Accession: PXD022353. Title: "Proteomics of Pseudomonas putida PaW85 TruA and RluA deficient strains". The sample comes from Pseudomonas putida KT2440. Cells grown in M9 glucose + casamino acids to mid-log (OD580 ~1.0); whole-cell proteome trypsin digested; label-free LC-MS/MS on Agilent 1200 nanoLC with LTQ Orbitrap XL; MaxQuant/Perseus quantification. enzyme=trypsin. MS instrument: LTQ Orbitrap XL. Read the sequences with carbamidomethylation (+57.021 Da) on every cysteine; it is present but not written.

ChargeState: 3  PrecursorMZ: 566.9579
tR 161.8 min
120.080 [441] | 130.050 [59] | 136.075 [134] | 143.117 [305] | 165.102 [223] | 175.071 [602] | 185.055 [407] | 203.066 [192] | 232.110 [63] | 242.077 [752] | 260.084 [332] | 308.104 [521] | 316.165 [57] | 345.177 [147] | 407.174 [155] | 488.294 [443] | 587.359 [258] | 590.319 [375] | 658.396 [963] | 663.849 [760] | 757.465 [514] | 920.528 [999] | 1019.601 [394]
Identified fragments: 488.294 = y4+; 587.359 = y5+; 658.396 = y6+; 757.465 = y7+; 920.528 = y8+; 1019.601 = y9+; 590.319 = y10++; 663.849 = y11++; 203.066 = b2+; 260.084 = b3+; 185.055 = b2-H2O+; 242.077 = b3-H2O+; 175.071 = a2+; 308.104 = internal-FC; 407.174 = internal-FCV; 120.080 = imm. F; 136.075 = imm. Y
Rank 1: DSGIFCVYVAVGQKR [confident, 99%]
Mods: only the fixed ones; Theoretical neutral mass: 1697.8559 Da; Precursor mass error: -2.4 ppm; Explained intensity: 91%; Bonds covered: 10 of 14; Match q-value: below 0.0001; From protein: ATP synthase subunit alpha (atpA, Q88BX2); Species: Pseudomonas putida; Neutral mass: 1697.852 Da